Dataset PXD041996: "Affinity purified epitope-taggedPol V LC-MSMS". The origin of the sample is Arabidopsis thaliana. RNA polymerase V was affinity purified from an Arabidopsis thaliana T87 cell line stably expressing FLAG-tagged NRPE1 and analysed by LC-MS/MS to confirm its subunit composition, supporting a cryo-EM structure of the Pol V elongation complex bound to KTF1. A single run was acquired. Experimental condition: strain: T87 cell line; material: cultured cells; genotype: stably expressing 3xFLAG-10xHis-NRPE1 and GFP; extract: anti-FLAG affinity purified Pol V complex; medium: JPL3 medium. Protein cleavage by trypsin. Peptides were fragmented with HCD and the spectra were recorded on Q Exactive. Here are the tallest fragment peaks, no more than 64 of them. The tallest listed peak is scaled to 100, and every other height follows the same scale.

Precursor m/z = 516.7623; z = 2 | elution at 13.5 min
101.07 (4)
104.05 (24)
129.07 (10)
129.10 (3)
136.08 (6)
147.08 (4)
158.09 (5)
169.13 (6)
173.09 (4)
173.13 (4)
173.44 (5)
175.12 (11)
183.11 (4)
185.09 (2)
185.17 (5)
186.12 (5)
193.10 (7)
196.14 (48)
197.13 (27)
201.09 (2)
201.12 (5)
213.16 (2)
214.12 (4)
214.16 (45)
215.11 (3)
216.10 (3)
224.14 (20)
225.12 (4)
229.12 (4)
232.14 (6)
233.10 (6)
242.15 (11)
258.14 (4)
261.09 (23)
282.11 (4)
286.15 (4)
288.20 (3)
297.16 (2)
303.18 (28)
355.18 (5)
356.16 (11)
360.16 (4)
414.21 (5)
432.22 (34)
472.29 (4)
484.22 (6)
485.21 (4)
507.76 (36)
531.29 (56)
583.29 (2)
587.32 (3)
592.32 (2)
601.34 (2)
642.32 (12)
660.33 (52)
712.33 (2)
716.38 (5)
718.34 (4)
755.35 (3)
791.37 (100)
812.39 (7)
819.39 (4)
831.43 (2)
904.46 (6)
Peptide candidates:
#1 QIMEVEAGR: 99%
Chemical formula: C42H73N13O15S
Theoretical neutral mass: 1031.5070 Da
Precursor error: +3.0 ppm
Intensity explained: 75%
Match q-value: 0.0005
Measured neutral mass: 1031.510 Da
Specificity: one end was not made by the enzyme
Explained peaks:
mz,ion
101.07,a1
104.05,imm M
129.07,int. AG
158.09,y1-NH3
173.09,int. EA-CO
175.12,y1
201.09,int. EA
201.12,int. EV-CO
214.16,a2
215.11,y2-NH3
224.14,b2-H2O
225.12,b2-NH3
229.12,int. EV
232.14,y2
233.10,int. ME-CO
242.15,b2
261.09,int. ME
286.15,y3-NH3
303.18,y3
355.18,b3-H2O
356.16,b3-NH3
360.16,int. MEV
414.21,y4-H2O
432.22,y4
484.22,b4-H2O
485.21,b4-NH3
507.76,prec-H2O++
531.29,y5
583.29,b5-H2O
642.32,y6-H2O
660.33,y6
712.33,b6-H2O
791.37,y7
904.46,y8